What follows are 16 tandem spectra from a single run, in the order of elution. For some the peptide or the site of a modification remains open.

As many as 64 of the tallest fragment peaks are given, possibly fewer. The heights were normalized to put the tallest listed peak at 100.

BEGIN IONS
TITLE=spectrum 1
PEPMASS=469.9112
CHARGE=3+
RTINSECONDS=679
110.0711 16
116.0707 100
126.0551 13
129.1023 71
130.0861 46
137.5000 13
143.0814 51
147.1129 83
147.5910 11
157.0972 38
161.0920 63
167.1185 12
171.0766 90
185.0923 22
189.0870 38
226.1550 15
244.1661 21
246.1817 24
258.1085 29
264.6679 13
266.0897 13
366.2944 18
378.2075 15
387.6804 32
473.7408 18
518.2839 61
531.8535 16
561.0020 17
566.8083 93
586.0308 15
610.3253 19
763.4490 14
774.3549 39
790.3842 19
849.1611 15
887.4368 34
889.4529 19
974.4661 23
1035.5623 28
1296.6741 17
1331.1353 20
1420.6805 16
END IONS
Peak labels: 147.1129 [y1 +K], 246.1817 [y2 +V], 1035.5623 [y9], 518.2839 [y9++], 566.8083 [y10++ +P], 378.2075 [y10+++], 610.3253 [y11++ +S], 189.0870 [b2 +ST], 129.1023 [y1-H2O], 130.0861 [y1-NH3], 171.0766 [b2-H2O], 258.1085 [b3-H2O], 161.0920 [a2], 157.0972 [int(SP-CO)], 185.0923 [int(SP)], 110.0711 [imm(H)]
Putative IDs: {"STSPPNH[+57.0215]AEAIVK": "25%", "STSPPNHAE[+57.0215]AIVK": "10%"}

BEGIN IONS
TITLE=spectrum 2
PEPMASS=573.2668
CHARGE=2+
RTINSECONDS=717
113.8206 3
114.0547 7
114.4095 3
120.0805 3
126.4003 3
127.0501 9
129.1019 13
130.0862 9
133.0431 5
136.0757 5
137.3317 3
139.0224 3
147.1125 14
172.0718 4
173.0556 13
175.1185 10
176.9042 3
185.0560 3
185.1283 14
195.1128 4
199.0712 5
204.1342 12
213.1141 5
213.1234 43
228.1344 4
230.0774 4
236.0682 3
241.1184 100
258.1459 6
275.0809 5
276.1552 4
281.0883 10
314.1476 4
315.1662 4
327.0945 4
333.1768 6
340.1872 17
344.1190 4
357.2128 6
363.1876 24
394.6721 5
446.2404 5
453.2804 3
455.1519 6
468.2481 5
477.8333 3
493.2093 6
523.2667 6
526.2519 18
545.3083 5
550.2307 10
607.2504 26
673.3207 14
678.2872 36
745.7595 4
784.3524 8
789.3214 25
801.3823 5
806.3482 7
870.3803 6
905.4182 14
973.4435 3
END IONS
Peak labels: 147.1125 [y1 +K], 204.1342 [y2 +G], 333.1768 [y3 +E], 493.2093 [y4 +C[+57.0215]], 550.2307 [y5 +G], 607.2504 [y6 +G], 678.2872 [y7 +A], 806.3482 [y8 +Q], 905.4182 [y9 +V], 241.1184 [b2 +[+26.0157]-VD], 340.1872 [b3 +V], 468.2481 [b4 +Q], 129.1019 [y1-H2O], 130.0862 [y1-NH3], 315.1662 [y3-H2O], 789.3214 [y8-NH3], 394.6721 [y8-H2O++], 213.1234 [a2], 228.1344 [int(VQ)], 275.0809 [int(GGC[+57.0215])], 314.1476 [int(QAGG)], 133.0431 [imm(C(cam))]
Putative IDs: {"[+26.0157]-VDVQAGGC[+57.0215]EGK": "85%"}
Matched intensity: 59%

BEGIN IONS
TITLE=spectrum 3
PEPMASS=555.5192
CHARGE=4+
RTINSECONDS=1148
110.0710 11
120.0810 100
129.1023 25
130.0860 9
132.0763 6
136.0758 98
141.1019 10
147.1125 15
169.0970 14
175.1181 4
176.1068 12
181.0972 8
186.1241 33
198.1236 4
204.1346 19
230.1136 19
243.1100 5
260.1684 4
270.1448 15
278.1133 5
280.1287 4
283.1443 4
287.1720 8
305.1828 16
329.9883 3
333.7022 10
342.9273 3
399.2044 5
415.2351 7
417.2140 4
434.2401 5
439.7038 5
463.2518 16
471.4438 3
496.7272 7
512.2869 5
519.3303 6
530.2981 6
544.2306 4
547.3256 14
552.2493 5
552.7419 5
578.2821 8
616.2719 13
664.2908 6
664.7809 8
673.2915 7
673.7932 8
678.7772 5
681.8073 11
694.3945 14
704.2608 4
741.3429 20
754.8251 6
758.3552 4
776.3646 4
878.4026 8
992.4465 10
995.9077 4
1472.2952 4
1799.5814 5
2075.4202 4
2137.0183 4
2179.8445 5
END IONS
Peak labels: 147.1125 [y1 +K], 204.1346 [y2 +G], 305.1828 [y3 +T], 463.2518 [y5 +GT], 578.2821 [y6 +D], 741.3429 [y7 +Y], 878.4026 [y8 +H], 439.7038 [y8++], 992.4465 [y9 +N], 496.7272 [y9++], 681.8073 [y12++ +NQQ], 434.2401 [b3 +[+57.0215]-FTK], 547.3256 [b4 +I], 694.3945 [b5 +F], 129.1023 [y1-H2O], 130.0860 [y1-NH3], 186.1241 [y2-H2O], 287.1720 [y3-H2O], 616.2719 [y11-NH3++], 673.2915 [y12-NH3++], 754.8251 [y13-NH3++], 417.2140 [b3-NH3], 530.2981 [b4-NH3], 519.3303 [a4], 243.1100 [int(NQ)], 278.1133 [int(YN)], 110.0710 [imm(H)], 120.0810 [imm(F)], 136.0758 [imm(Y)], 673.7932 [y12-NH3++ iso1]
Putative IDs: {"[+57.0215]-FTKIFYNQQNHYDGTTGK": "70%"}

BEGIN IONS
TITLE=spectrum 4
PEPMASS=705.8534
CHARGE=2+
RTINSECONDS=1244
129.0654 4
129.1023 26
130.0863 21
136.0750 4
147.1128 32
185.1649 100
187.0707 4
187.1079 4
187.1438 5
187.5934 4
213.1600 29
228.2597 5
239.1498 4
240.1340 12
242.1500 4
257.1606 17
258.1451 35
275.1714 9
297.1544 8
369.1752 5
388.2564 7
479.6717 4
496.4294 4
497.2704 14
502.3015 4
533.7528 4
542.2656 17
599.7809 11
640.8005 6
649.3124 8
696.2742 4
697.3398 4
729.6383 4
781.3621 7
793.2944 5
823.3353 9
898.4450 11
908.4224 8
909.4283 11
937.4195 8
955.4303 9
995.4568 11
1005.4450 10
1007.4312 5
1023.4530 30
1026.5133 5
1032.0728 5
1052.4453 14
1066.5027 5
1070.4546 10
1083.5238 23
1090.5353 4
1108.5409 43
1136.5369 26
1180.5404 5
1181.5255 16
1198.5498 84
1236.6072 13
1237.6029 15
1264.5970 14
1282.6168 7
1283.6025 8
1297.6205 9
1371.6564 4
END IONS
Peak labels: no ion series assigned
Putative IDs: unknown

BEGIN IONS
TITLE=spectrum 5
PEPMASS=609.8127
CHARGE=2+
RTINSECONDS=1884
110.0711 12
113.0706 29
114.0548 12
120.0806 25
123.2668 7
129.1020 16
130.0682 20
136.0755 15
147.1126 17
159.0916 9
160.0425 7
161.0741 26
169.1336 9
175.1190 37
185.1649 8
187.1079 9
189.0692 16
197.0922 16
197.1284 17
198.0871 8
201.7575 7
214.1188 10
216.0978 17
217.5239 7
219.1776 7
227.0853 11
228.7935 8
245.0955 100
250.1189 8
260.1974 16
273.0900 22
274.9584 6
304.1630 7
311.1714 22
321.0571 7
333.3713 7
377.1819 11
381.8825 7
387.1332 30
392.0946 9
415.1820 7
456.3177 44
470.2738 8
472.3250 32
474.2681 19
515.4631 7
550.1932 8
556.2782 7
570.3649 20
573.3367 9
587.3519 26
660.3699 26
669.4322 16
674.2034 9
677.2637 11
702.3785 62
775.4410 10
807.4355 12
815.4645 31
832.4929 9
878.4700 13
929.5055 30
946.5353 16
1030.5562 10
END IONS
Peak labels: 147.1126 [y1 +K], 260.1974 [y2 +I], 456.3177 [y4 +PV], 570.3649 [y5 +N], 669.4322 [y6 +V], 832.4929 [y7 +Y], 946.5353 [y8 +N], 273.0900 [b2 +[+26.0157]-DM], 387.1332 [b3 +N], 550.1932 [b4 +Y], 129.1020 [y1-H2O], 815.4645 [y7-NH3], 929.5055 [y8-NH3], 114.0548 [a1], 245.0955 [a2], 311.1714 [int(VNP)], 377.1819 [int(NYV)], 136.0755 [imm(Y)]
Putative IDs: {"[+26.0157]-DMNYVNPVIK": "85%"}
Matched intensity: 40%

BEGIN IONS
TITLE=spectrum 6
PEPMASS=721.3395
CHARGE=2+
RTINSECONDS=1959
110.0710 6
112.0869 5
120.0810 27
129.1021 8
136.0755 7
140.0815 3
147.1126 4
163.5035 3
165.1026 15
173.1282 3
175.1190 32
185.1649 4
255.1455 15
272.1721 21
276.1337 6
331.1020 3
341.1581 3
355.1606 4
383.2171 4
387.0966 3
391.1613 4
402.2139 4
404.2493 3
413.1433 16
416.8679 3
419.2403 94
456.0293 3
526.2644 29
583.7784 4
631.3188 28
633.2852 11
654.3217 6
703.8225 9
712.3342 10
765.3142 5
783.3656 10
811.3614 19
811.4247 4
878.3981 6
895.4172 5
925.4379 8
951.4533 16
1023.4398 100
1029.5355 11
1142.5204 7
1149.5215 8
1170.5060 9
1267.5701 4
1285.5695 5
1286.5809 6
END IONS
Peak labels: 175.1190 [y1 +R], 272.1721 [y2 +P], 419.2403 [y3 +F], 631.3188 [y5 +PD], 1029.5355 [y9], 583.7784 [y10++ +D[+21.9819]], 276.1337 [b2 +FQ], 413.1433 [b3 +D[+21.9819]], 811.3614 [b7], 1023.4398 [b9 +PD], 1170.5060 [b10 +F], 1267.5701 [b11 +P], 255.1455 [y2-NH3], 402.2139 [y3-NH3], 1149.5215 [y10-NH3], 783.3656 [a7], 1142.5204 [a10], 712.3342 [p-H2O++], 112.0869 [imm(R-NH3)], 120.0810 [imm(F)]
Putative IDs: {"FQDGVLEPDFPR and a sodium ion in place of a proton (+21.982 Da), position not fixed by the fragments": "90%"}

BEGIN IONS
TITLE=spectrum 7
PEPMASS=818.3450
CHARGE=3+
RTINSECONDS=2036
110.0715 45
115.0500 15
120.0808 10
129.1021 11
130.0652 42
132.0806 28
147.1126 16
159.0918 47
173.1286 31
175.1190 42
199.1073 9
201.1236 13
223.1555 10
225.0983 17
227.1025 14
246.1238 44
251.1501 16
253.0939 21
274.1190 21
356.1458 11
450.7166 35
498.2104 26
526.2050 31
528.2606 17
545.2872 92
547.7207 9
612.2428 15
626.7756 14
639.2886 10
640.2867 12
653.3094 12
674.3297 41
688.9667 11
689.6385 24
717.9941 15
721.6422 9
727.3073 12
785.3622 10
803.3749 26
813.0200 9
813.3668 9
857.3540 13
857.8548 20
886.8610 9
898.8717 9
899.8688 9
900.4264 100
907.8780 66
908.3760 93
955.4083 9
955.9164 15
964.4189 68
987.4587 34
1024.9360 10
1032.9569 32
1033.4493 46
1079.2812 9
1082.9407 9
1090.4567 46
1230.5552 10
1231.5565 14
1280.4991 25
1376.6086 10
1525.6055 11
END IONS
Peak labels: 175.1190 [y1 +R], 545.2872 [y4 +PC[+57.0215]L], 674.3297 [y5 +E], 803.3749 [y6 +E], 900.4264 [y7 +P], 450.7166 [y7++], 987.4587 [y8 +S], 1230.5552 [y10 +GW], 857.3540 [y14++], 907.8780 [y15++ +T], 964.4189 [y16++ +L], 1032.9569 [y17++ +H], 688.9667 [y17+++], 1090.4567 [y18++ +D], 727.3073 [y18+++], 274.1190 [b2 +SW], 526.2050 [b4 +DH], 639.2886 [b5 +L], 612.2428 [b10++], 1280.4991 [b11 +G], 528.2606 [y4-NH3], 785.3622 [y6-H2O], 898.8717 [y15-H2O++], 955.4083 [y16-H2O++], 246.1238 [a2], 498.2104 [a4], 199.1073 [int(PE-CO)], 223.1555 [int(HL-CO)], 225.0983 [int(DH-CO)], 227.1025 [int(PE)], 251.1501 [int(HL)], 253.0939 [int(DH)], 356.1458 [int(PEE)], 110.0715 [imm(H)], 159.0918 [imm(W)], 857.8548 [y14++ iso1], 908.3760 [y15++ iso1], 955.9164 [y16-H2O++ iso1], 1033.4493 [y17++ iso1], 1231.5565 [y10 iso1]
Putative IDs: {"SWDHLTC[+57.0215]TAEGWSPEEPC[+57.0215]LR, carrying a sodium ion in place of a proton (+21.982 Da) at an undetermined site": "90%"}

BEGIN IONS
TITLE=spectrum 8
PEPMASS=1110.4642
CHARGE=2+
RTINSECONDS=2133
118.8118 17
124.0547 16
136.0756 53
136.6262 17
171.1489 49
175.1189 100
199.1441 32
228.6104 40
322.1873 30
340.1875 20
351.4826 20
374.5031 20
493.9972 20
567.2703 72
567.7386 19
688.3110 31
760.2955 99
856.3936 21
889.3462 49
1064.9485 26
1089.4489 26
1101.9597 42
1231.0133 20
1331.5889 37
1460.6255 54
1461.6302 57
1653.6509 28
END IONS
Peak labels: 175.1189 [y1 +R], 322.1873 [y2 +F], 567.2703 [y4 +MN], 1331.5889 [y11], 1460.6255 [y12 +E], 199.1441 [b2 +VV], 760.2955 [b6], 1653.6509 [b14], 171.1489 [a2], 136.0756 [imm(Y)], 1461.6302 [y12 iso1]
Putative IDs: {"VVYTC[+57.0215]DEGYQMVGEMNFR plus a sodium ion in place of a proton (+21.982 Da), site not determined": "40%"}

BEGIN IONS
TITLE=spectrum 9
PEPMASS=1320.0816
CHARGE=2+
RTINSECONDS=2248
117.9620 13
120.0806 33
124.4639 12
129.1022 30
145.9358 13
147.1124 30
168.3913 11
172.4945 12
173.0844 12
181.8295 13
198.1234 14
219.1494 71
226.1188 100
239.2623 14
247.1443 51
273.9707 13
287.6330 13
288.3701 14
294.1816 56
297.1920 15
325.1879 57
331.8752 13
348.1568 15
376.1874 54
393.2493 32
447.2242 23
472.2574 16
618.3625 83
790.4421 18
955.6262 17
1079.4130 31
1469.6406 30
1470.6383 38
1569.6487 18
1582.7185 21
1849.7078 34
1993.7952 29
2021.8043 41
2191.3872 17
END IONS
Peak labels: 147.1124 [y1 +K], 294.1816 [y2 +F], 393.2493 [y3 +V], 618.3625 [y5 +PQ], 790.4421 [y7 +TA], 1469.6406 [y15], 1582.7185 [y16 +L], 247.1443 [b2 +VF], 376.1874 [b3 +E], 447.2242 [b4 +A], 1849.7078 [b18], 2021.8043 [b20 +TA], 129.1022 [y1-H2O], 219.1494 [a2], 1993.7952 [a20], 198.1234 [int(PQ-CO)], 226.1188 [int(PQ)], 325.1879 [int(PQV)], 348.1568 [int(FEA)], 472.2574 [int(PQVF)], 120.0806 [imm(F)], 1470.6383 [y15 iso1]
Putative IDs: {"VFEAMNSYDLGC[+57.0215]GPGGGDTAPQVFK with a sodium ion in place of a proton (+21.982 Da) (unlocalised)": "40%"}

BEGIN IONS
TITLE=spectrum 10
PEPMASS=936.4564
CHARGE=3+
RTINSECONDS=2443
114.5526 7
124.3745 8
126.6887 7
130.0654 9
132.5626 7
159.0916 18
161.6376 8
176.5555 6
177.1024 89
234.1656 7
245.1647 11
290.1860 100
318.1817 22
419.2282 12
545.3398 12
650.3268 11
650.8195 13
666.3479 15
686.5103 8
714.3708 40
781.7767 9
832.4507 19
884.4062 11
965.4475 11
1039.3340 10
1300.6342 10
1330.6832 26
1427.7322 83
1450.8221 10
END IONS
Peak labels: 545.3398 [y4], 832.4507 [y7 +ATD], 1330.6832 [y11], 1427.7322 [y12 +P], 714.3708 [y12++], 318.1817 [b2 +[+57.0215]-FI], 419.2282 [b3 +T], 965.4475 [b8], 177.1024 [a1], 290.1860 [a2], 159.0916 [imm(W)]
Putative IDs: {"[+57.0215]-FITC[+57.0215]ISGEWTQPPQC[+57.0215]IATDELRK": "40%"}

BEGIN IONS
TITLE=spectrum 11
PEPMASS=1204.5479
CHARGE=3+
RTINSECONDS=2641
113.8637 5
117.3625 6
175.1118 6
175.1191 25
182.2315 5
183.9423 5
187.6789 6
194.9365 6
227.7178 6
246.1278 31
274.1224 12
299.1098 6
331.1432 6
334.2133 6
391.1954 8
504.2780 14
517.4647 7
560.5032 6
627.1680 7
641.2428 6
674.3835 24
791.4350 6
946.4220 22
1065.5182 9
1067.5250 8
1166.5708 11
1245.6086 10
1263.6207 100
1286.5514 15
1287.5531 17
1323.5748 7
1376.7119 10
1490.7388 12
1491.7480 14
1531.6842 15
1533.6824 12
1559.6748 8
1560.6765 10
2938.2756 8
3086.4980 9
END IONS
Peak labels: 175.1191 [y1 +R], 391.1954 [y3 +TD], 504.2780 [y4 +L], 674.3835 [y6 +AV], 1065.5182 [y9 +FED], 1166.5708 [y10 +T], 1263.6207 [y11 +P], 1376.7119 [y12 +L], 1491.7480 [y13 +N[+0.9840]], 274.1224 [b2 +C[+57.0215]L], 331.1432 [b3 +G], 946.4220 [b8], 1286.5514 [b11 +PQD], 1559.6748 [b13 +C[+57.0215]I], 2938.2756 [b25], 1245.6086 [y11-H2O], 246.1278 [a2], 1531.6842 [a13], 1287.5531 [b11 iso1], 1560.6765 [b13 iso1]
Putative IDs: {"C[+57.0215]LGGEWSRPQDC[+57.0215]ISTNC[+57.0215]VN[+0.9840]LPTFEDAVLTDR": "35%", "C[+57.0215]LGGEWSRPQDC[+57.0215]ISTN[+0.9840]C[+57.0215]VNLPTFEDAVLTDR": "25%", "C[+57.0215]LGGEWSRPQDC[+57.0215]ISTNC[+57.0215]VNLPTFEDAVLTDR with an M+1 precursor": "25%"}

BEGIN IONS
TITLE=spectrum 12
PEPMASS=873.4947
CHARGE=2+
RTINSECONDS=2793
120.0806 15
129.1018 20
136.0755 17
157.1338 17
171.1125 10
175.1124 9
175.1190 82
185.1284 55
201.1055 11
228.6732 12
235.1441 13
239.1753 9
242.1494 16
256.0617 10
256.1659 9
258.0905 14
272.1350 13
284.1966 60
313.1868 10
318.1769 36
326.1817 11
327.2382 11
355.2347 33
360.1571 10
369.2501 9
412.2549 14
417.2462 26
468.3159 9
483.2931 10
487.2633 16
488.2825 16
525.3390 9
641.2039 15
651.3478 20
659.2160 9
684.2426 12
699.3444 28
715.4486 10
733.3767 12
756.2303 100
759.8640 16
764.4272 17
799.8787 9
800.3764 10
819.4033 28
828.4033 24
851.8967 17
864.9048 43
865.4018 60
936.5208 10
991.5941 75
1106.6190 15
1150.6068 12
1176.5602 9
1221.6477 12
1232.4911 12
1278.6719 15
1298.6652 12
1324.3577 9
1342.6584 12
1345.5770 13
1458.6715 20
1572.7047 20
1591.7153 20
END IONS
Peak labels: no ion series assigned
Putative IDs: not identified

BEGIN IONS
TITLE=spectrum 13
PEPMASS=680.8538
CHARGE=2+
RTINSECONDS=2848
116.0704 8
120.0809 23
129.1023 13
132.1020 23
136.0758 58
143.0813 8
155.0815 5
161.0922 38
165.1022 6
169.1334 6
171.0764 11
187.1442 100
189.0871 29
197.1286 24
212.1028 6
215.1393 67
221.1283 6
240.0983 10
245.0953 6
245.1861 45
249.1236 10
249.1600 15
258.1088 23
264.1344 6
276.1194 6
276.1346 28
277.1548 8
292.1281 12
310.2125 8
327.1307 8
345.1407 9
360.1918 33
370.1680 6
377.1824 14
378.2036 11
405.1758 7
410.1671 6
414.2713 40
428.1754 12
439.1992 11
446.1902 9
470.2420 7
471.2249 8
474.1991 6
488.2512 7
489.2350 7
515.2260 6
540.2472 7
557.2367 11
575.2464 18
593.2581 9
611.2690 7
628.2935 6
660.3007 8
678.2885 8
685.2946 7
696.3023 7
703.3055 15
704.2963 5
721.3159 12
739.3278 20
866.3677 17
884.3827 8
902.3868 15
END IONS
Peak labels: 132.1020 [y1 +L], 245.1861 [y2 +L], 189.0871 [b2 +TS], 276.1194 [b3 +S], 611.2690 [b6 +STF], 739.3278 [b7 +Q], 902.3868 [b8 +Y], 171.0764 [b2-H2O], 258.1088 [b3-H2O], 345.1407 [b4-H2O], 446.1902 [b5-H2O], 593.2581 [b6-H2O], 721.3159 [b7-H2O], 884.3827 [b8-H2O], 161.0922 [a2], 360.1918 [int(YIT-H2O)], 377.1824 [int(TFQ)], 378.2036 [int(YIT)], 439.1992 [int(FQY)], 540.2472 [int(TFQY)], 120.0809 [imm(F)], 136.0758 [imm(Y)]
Putative IDs: {"TSSSTFQYITLL": "99%"}
Matched intensity: 42%
Termini: one end was not made by the enzyme

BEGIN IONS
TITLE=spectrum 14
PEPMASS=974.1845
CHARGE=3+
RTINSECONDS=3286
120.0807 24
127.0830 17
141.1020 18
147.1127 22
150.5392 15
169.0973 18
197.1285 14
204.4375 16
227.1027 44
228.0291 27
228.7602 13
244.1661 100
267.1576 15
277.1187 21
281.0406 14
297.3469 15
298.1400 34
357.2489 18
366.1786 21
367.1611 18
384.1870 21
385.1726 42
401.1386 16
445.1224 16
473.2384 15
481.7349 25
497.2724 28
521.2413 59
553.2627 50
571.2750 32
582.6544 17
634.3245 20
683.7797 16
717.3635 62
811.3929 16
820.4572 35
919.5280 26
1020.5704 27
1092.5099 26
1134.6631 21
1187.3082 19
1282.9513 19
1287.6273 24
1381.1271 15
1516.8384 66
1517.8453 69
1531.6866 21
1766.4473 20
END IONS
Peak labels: 147.1127 [y1 +K], 244.1661 [y2 +P], 357.2489 [y3 +L], 820.4572 [y7], 919.5280 [y8 +V], 1020.5704 [y9 +T], 1516.8384 [y14], 227.1027 [b2 +PE], 298.1400 [b3 +A], 385.1726 [b4 +S], 571.2750 [b6 +SV], 367.1611 [b4-H2O], 553.2627 [b6-H2O], 1287.6273 [b12-H2O], 141.1020 [int(PA-CO)], 169.0973 [int(PA)], 197.1285 [int(VP)], 277.1187 [int(FE)], 384.1870 [int(PASQ)], 497.2724 [int(PASQL)], 521.2413 [int(PFFE)], 634.3245 [int(PFFEI)], 120.0807 [imm(F)], 1517.8453 [y14 iso1]
Putative IDs: {"PEASSVPFFEITVPASQLTVSQFTLPK": "90%"}
Matched intensity: 63%

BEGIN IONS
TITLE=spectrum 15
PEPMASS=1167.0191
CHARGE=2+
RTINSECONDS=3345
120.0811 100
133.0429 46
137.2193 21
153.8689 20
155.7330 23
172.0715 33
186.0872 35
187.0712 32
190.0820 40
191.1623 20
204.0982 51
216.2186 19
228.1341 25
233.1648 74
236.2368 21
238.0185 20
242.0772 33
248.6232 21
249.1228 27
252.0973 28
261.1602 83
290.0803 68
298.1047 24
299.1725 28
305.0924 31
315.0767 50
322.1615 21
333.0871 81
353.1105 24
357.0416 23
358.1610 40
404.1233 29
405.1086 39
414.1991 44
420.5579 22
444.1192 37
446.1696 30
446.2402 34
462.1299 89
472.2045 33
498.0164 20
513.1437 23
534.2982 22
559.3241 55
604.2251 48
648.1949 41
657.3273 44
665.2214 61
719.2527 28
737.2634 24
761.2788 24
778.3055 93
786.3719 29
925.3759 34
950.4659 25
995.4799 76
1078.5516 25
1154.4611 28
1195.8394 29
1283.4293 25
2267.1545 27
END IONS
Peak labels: 204.0982 [y2 +NA], 665.2214 [y6], 778.3055 [y7 +L], 925.3759 [y8 +F], 261.1602 [b2 +FL], 446.2402 [b4 +AN], 559.3241 [b5 +L], 950.4659 [b8 +DEF], 186.0872 [y2-H2O], 187.0712 [y2-NH3], 648.1949 [y6-NH3], 761.2788 [y7-NH3], 657.3273 [b6-NH3], 786.3719 [b7-NH3], 233.1648 [a2], 299.1725 [int(LAN)], 333.0871 [int(N[+0.9840]GC[+57.0215])], 358.1610 [int(LDE)], 404.1233 [int(C[+57.0215]EN)], 414.1991 [int(ANLD)], 446.1696 [int(LN[+0.9840]GC[+57.0215])], 462.1299 [int(N[+0.9840]GC[+57.0215]E)], 472.2045 [int(NLDE)], 120.0811 [imm(F)], 133.0429 [imm(C(cam))]
Putative IDs: {"FLANLDEFTEDIFLN[+0.9840]GC[+57.0215]ENA": "75%"}

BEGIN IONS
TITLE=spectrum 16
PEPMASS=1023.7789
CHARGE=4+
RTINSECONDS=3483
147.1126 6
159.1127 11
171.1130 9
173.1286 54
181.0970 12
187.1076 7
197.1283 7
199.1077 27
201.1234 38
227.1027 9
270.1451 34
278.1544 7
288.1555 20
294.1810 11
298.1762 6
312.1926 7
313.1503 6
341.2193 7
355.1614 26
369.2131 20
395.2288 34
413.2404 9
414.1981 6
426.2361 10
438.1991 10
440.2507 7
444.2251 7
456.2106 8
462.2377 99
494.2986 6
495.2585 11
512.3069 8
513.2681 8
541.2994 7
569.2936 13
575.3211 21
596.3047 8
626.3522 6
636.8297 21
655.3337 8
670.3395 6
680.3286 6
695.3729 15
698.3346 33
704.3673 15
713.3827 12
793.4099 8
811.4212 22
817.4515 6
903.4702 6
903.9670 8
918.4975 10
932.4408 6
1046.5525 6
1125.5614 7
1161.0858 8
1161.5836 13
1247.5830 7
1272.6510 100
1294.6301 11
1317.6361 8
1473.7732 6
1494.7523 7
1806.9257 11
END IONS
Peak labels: 147.1126 [y1 +K], 278.1544 [y2 +M], 462.2377 [y4 +PS], 575.3211 [y5 +I], 704.3673 [y6 +E], 817.4515 [y7 +L], 918.4975 [y8 +T], 1046.5525 [y9 +Q], 1294.6301 [y11 +PE[+21.9819]], 1494.7523 [y13 +TV], 903.4702 [y16++ +PTI], 1125.5614 [y20++], 1161.0858 [y21++ +A], 201.1234 [b2 +SI], 288.1555 [b3 +S], 444.2251 [y4-H2O], 270.1451 [b3-H2O], 369.2131 [b4-H2O], 426.2361 [b5-H2O], 513.2681 [b6-H2O], 713.3827 [b8-H2O], 173.1286 [a2], 159.1127 [int(SV-CO)], 171.1130 [int(VA)], 181.0970 [int(PT-H2O)], 187.1076 [int(SV)], 197.1283 [int(VP)], 199.1077 [int(PT)], 294.1810 [int(LPT-H2O)], 298.1762 [int(TVP)], 312.1926 [int(LPT)], 413.2404 [int(PTIT)], 414.1981 [int(NIAD)], 512.3069 [int(PTITV)], 903.9670 [y16++ iso1], 1161.5836 [y21++ iso1]
Putative IDs: {"SISVGSTVLDLNTVASNIADSELPTITVPEQTLEIPSMK with a sodium ion in place of a proton (+21.982 Da) (unlocalised)": "40%"}

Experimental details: Proteins were proteolysed with trypsin. The spectra were recorded on Q Exactive.